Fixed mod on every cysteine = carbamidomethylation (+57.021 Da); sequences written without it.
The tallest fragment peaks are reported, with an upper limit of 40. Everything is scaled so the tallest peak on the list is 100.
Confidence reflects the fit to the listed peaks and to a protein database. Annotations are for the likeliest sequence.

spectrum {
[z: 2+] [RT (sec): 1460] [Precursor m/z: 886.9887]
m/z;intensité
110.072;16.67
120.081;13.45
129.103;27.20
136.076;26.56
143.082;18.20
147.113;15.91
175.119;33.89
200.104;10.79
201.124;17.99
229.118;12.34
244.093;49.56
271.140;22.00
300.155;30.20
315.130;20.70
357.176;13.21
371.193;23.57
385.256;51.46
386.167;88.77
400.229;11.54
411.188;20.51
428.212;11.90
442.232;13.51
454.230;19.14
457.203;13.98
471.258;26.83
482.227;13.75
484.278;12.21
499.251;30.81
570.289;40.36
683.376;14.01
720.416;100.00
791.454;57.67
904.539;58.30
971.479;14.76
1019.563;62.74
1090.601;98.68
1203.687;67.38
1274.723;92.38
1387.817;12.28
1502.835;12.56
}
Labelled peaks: 175.119 is y1; 385.256 is y3; 720.416 is y6; 791.454 is y7; 904.539 is y8; 1019.563 is y9; 1090.601 is y10; 1203.687 is y11; 1274.723 is y12; 1387.817 is y13; 1502.835 is y14; 143.082 is b2; 271.140 is b3; 386.167 is b4; 499.251 is b5; 570.289 is b6; 683.376 is b7; 482.227 is b5-NH3; 471.258 is a5; 200.104 is int AQ; 201.124 is int DI-CO; 229.118 is int DI; 244.093 is int QD; 300.155 is int DIA; 315.130 is int AQD; 357.176 is int QDI; 371.193 is int ALAD; 428.212 is int AQDI; 110.072 is imm(H)
What it could be: {"AAQDIALADLAPTHPIR": "99%"}
Modifications: none
Chemical formula: C78H129N23O24
Monoisotopic mass: 1771.9581 Da
Mass error: +2.7 ppm
Cleavages seen: 12 of 16
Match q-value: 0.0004
Residues the ladder does not order: P12-H14, P15-I16

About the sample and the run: The digestion used trypsin. Spectra from Q Exactive.